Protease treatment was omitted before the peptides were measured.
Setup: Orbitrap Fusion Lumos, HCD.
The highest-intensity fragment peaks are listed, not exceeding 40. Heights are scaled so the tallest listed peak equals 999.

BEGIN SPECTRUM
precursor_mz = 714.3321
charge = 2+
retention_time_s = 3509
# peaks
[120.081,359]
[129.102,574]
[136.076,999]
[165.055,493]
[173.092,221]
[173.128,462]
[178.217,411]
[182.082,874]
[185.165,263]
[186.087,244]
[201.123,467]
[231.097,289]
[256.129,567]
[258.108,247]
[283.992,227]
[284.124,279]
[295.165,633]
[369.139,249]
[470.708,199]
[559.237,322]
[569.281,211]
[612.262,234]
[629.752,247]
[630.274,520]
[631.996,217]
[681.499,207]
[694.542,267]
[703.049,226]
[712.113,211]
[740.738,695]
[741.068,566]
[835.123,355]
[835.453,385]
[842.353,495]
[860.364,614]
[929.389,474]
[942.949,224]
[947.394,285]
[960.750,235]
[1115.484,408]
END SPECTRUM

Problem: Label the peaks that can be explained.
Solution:
- y(1) +Y, 182.08
- y(2) +L, 295.17
- b(2) +AT, 173.09
- b(5) +EEQ, 559.24
- b(6) +A, 630.27
- b(8) +TE, 860.36
- b(9) +S, 947.39
- b(3)-18, 284.12
- b(6)-18, 612.26
- b(8)-18, 842.35
- b(9)-18, 929.39
- b(11)-18, 1115.48
- int(SL-28), 173.13
- int(SL), 201.12
- int(TE), 231.10
- int(EQ), 258.11
- immonium Y, 136.08

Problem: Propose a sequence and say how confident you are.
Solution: ATEEQATESVSLY
Reliability: very high, 99%

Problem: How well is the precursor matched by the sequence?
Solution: Calculated m/z 714.3305 implies an error of +2.3 ppm.